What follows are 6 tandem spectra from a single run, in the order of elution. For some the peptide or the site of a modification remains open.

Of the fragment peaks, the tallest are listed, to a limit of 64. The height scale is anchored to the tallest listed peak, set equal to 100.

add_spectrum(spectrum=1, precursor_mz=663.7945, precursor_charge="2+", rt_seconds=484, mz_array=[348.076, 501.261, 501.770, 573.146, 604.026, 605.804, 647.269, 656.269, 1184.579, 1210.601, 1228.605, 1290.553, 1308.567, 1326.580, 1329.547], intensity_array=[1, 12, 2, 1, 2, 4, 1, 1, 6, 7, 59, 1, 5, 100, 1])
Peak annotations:
501.261: y9^2
1326.580: precursor
Putative peptide: GTS[Phospho]PSSSSRPQR
Est. probability: 0.50
Competing matches: GT[Phospho]SPSSSSRPQR (confidence 0.10); something unlisted (confidence 0.40)

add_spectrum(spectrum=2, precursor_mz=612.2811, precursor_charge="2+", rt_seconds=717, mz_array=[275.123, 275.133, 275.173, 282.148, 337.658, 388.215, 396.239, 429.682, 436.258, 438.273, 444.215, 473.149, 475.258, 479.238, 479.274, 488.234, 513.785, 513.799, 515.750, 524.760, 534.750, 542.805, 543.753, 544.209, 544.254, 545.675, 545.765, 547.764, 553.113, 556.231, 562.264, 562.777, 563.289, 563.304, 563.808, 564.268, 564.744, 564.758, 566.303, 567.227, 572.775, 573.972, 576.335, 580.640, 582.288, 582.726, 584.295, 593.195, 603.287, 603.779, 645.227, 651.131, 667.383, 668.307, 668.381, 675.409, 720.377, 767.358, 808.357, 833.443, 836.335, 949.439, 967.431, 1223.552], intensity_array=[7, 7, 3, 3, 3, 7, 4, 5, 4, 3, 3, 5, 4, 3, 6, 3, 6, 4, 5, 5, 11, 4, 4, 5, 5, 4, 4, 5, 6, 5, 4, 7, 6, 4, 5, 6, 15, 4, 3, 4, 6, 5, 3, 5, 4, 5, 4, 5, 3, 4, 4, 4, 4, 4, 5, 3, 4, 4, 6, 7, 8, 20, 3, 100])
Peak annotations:
388.215: y4
949.439: y9
543.753: y10^2 +H
275.123: b2 +HH
836.335: b7
667.383: y7-H3PO4
534.750: y10-H2O^2
563.289: precursor-H3PO4^2
1223.552: precursor
544.254: y10^2 13C
Putative peptide: HHPSS[Phospho]PLPGSK
Est. probability: 0.60
Competing matches: HHPS[Phospho]SPLPGSK (confidence 0.25)

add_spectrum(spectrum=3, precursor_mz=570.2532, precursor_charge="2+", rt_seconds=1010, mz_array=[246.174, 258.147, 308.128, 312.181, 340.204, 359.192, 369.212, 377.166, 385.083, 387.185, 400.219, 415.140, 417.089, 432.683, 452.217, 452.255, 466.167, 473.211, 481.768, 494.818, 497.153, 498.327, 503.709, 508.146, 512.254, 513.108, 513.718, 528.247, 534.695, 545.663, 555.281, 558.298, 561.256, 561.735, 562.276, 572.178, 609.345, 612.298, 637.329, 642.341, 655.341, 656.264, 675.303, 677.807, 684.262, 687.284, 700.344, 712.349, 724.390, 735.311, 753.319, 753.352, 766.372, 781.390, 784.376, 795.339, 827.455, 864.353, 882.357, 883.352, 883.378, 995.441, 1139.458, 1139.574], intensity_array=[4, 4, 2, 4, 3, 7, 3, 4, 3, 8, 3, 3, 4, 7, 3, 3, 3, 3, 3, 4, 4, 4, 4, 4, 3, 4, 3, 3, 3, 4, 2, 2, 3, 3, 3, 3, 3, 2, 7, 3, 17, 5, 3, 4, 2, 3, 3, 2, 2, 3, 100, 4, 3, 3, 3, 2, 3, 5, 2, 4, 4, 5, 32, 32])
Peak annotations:
656.264: y6
753.319: y7 +P
377.166: y7^2
882.357: y8 +E
995.441: y9 +L
258.147: b3 +SGL
387.185: b4 +E
555.281: b6 +PA
400.219: y4-H3PO4
558.298: y6-H3PO4
655.341: y7-H3PO4
735.311: y7-H2O
784.376: y8-H3PO4
864.353: y8-H2O
432.683: y8-H2O^2
359.192: a4
561.256: precursor-H2O^2
561.735: precursor-NH3^2
Putative peptide: SGLEPASS[Phospho]PSK
Est. probability: 0.70
Competing matches: SGLEPASSPS[Phospho]K (confidence 0.20); SGLEPAS[Phospho]SPSK (confidence 0.05)

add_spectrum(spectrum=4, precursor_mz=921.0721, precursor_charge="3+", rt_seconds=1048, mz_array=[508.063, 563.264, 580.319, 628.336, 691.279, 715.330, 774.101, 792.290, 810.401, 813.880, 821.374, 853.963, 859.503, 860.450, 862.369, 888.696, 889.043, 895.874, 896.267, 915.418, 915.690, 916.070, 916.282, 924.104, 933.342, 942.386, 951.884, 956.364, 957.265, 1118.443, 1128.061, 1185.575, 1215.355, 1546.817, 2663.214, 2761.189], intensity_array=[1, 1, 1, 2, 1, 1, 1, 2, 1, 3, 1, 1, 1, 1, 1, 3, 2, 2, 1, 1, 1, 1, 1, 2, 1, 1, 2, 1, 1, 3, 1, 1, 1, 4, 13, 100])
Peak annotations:
628.336: y11^2
1546.817: y14 +PPP
1185.575: y22^2
1215.355: b11
2761.189: precursor
Putative peptide: S[Phospho]HSGTS[Phospho]PDNTAPPPPPPRPQPSHSR
Est. probability: 0.20
Competing matches: S[Phospho]HSGTSPDNT[Phospho]APPPPPPRPQPSHSR (confidence 0.05); S[Phospho]HS[Phospho]GTSPDNTAPPPPPPRPQPSHSR (confidence 0.05); SHS[Phospho]GTS[Phospho]PDNTAPPPPPPRPQPSHSR (confidence 0.05); something unlisted (confidence 0.65)

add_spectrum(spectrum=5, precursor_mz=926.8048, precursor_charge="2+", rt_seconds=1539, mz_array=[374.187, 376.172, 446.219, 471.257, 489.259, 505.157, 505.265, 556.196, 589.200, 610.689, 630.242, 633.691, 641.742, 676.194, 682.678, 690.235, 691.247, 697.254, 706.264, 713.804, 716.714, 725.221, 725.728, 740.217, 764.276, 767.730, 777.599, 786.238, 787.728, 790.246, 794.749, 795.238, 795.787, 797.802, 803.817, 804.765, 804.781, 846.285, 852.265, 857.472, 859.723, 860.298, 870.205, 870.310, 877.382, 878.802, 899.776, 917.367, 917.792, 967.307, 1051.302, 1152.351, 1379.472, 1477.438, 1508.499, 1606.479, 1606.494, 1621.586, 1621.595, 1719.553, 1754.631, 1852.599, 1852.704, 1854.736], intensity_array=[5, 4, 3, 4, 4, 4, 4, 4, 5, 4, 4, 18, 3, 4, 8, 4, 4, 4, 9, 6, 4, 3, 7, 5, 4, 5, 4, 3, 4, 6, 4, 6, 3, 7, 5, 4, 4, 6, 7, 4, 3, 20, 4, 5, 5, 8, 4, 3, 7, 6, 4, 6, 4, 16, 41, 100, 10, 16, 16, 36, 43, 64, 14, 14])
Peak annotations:
376.172: y3 +EID
489.259: y4 +L
740.217: y11^2
967.307: b8
682.678: b11^2 +DS[Phospho]D
1477.438: b12 +L
1606.479: b13 +E
1719.553: b14 +I
860.298: b14^2
917.367: y8-H3PO4
691.247: y11-H3PO4^2
633.691: b11-H3PO4^2
1379.472: b12-H3PO4
690.235: b12-H3PO4^2
1508.499: b13-H3PO4
794.749: b13-H2O^2
795.238: b13-NH3^2
1621.586: b14-H3PO4
917.792: precursor-H2O^2
1852.599: precursor
Putative peptide: NSATC[Carbamidomethyl]HS[Phospho]EDS[Phospho]DLEID
Est. probability: 0.45
Competing matches: NS[Phospho]ATC[Carbamidomethyl]HSEDS[Phospho]DLEID (confidence 0.30); NSAT[Phospho]C[Carbamidomethyl]HSEDS[Phospho]DLEID (confidence 0.20)

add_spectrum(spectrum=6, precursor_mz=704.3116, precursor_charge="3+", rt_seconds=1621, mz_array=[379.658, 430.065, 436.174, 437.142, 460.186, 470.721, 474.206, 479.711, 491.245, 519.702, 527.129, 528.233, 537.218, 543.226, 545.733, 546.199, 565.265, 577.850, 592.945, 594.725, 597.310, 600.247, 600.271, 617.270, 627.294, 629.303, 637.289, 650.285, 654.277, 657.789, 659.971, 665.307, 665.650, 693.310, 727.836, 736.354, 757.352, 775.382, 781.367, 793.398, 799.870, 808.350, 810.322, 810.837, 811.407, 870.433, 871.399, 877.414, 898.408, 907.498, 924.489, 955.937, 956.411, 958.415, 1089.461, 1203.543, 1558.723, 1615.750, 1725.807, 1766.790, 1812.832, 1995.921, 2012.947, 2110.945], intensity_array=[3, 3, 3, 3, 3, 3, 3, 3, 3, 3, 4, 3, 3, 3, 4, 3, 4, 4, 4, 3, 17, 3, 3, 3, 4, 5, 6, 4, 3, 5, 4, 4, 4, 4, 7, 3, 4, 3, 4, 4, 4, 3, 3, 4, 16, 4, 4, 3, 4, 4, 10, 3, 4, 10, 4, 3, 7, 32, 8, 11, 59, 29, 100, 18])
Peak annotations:
597.310: y6
811.407: y8 +DV
924.489: y9 +L
736.354: y14^2
1558.723: y15 +S
1615.750: y16 +G
793.398: y8-H2O
727.836: y14-NH3^2
799.870: y16-NH3^2
1725.807: y17-H2O
1812.832: y18-H2O
757.352: b8-H3PO4
958.415: b10-H3PO4
1089.461: b11-H3PO4
Putative peptide: S[Phospho]LSQGSTNSNMLDVQGGAHK
Est. probability: 0.70
Competing matches: SLS[Phospho]QGSTNSNMLDVQGGAHK (confidence 0.15)

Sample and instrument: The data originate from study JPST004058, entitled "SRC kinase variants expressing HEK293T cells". The specimen is from Homo sapiens. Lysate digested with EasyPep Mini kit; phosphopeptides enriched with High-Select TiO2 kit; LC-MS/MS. Conditions of this sample: strain: HEK293T; material: cell lysate; extract: TiO2 phosphopeptide enrichment. The proteins were cleaved with trypsin.